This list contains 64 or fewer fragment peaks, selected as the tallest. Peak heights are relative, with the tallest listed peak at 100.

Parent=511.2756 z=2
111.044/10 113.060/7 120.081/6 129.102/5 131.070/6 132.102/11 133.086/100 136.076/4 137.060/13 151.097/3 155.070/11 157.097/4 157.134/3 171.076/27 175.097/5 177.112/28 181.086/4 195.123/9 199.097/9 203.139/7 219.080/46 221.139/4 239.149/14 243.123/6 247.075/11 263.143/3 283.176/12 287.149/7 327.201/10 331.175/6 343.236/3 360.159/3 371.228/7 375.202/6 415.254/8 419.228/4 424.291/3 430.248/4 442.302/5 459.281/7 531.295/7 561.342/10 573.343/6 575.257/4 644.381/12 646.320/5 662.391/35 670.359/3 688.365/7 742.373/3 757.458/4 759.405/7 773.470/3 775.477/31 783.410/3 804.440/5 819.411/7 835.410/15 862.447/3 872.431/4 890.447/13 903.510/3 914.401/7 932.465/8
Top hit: DMLTKVMAL
How sure: 0.99
Molecular formula: C44H80N10O13S2
Matched intensity: 34%
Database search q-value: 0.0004
Protein match: L-xylulose reductase (DCXR, Q7Z4W1)
Protein positions: 157-165
Species: Homo sapiens
Observed mass: 1020.537 Da
Residues whose order the peaks leave open: D1-M2, K5-V6
Fragment assignments:
* 132.102 = y1
* 203.139 = y2
* 219.080 = a2
* 247.075 = b2
* 343.236 = internal-LTK
* 360.159 = b3
* 430.248 = internal-KVMA
* 442.302 = internal-LTKV
* 561.342 = y5
* 644.381 = y6-H2O
* 662.391 = y6
* 670.359 = b6-H2O
* 688.365 = b6
* 757.458 = y7-H2O
* 775.477 = y7
* 819.411 = b7
* 862.447 = a8
* 872.431 = b8-H2O
* 890.447 = b8

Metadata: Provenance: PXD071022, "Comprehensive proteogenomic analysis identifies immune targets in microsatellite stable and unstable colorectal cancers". The sample analysed here came from Homo sapiens. Protease: none. Note that the instrument was Orbitrap Ascend.